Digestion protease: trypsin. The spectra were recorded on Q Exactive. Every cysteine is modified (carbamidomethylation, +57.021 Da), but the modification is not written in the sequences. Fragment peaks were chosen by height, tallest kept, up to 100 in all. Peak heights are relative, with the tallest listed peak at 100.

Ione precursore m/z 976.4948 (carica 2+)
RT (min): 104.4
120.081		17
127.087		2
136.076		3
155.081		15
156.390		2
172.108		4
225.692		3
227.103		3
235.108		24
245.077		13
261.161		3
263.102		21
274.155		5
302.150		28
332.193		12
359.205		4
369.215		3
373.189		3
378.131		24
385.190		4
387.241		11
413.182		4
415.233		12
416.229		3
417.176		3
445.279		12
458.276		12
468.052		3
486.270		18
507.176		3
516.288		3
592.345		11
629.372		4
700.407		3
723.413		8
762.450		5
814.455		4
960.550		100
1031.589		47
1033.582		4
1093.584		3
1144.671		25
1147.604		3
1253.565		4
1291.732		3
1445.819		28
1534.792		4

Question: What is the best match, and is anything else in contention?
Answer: DFDEPGFLAPTGLFLGGAK
How sure: very high, 99%
Other candidates: none

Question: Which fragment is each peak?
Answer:
F immonium	120.081
internal PG-CO	127.087
internal PG	155.081
internal EP	227.103
a2	235.108
internal DE	245.077
internal FL	261.161
b2	263.102
internal PGF	302.150
y4	332.193
internal PTGL	369.215
b3	378.131
internal PGFL	415.233
y5	445.279
internal PGFLA	486.270
b4	507.176
y6	592.345
y15++	723.413
y8	762.450
y10	960.550
y11	1031.589
y12	1144.671
y13	1291.732
y15	1445.819

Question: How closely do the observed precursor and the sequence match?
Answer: Computed m/z 976.4936, giving +1.2 ppm error.

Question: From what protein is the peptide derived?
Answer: Profilin (LOC101254907, A0A3Q7GZF4), residues 53 to 71.

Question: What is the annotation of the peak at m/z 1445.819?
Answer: m/z 1445.819 is labelled y15, which refers to the last 15 residues (PGFLAPTGLFLGGAK), charge 1+.

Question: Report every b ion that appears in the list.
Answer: b2, b3 and b4.